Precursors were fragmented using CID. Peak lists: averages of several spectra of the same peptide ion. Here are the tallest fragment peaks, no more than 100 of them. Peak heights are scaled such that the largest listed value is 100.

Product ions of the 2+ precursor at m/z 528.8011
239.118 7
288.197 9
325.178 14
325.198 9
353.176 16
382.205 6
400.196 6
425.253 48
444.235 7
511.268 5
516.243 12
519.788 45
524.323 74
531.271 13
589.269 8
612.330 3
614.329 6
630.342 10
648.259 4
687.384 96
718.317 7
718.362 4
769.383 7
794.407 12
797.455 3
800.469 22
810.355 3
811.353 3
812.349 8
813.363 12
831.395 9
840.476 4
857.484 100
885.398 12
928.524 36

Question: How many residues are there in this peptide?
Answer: 9 residues.

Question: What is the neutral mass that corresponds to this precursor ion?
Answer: 1055.588 Da, the result of (m/z minus 1.00728) times 2.

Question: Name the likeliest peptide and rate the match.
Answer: QAGLYVHLR (0.99)

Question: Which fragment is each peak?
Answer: y2+ (288.197); y3+ (425.253); y4+ (524.323); y5+ (687.384); y6+ (800.469); y7+ (857.484); y8+ (928.524); b7+ (769.383); y7-NH3+ (840.476); b4-NH3+ (353.176); b5-NH3+ (516.243); b6-H2O+ (614.329); precursor-H2O++ (519.788); YVH internal (400.196)

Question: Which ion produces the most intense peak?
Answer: m/z 857.484 represents y7+, namely the last 7 residues (GLYVHLR), charge 1+.

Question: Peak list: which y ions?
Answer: y2, y3, y4, y5, y6, y7 and y8.

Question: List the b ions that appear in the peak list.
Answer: b7.